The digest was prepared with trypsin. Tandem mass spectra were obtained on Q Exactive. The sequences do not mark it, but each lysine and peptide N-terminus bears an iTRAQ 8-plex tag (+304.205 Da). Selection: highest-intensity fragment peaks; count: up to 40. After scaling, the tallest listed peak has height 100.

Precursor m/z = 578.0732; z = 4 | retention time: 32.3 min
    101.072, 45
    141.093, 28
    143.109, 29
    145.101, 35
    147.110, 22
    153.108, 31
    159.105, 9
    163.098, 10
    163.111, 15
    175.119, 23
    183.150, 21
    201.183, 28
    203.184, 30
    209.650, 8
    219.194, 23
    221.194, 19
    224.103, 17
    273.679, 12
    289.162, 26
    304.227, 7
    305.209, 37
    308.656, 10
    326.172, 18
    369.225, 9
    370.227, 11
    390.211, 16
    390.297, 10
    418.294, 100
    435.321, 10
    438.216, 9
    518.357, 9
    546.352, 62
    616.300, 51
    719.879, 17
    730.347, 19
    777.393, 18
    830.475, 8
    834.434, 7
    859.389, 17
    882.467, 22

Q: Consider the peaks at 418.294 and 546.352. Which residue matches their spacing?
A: Here the gap is 128.058, a match for glutamine (Q) with its residue mass of 128.059.

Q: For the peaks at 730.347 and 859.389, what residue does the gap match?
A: The spacing of 129.042 matches glutamate (E), whose residue mass is 129.043.

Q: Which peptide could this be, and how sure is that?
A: {"LQPLDFKENPEQSR": "confident"}

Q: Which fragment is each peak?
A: 101.072 Imm-Q; 175.119 y1+; 305.209 tag ion; 308.656 y5++; 326.172 internal-PLD; 390.211 y3+; 390.297 a1+; 418.294 b1+; 518.357 a2+; 546.352 b2+; 616.300 y5+; 719.879 y9++; 730.347 y6+; 777.393 y10++; 859.389 y7+; 882.467 y12++

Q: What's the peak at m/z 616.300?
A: m/z: 616.300 | Ion: y5+ | Description: the last 5 residues (PEQSR), charge 1+

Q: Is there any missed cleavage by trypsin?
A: Yes, 1: after K7.

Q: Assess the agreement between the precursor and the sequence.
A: m/z (calc) = 578.0732; error = 0.0 ppm.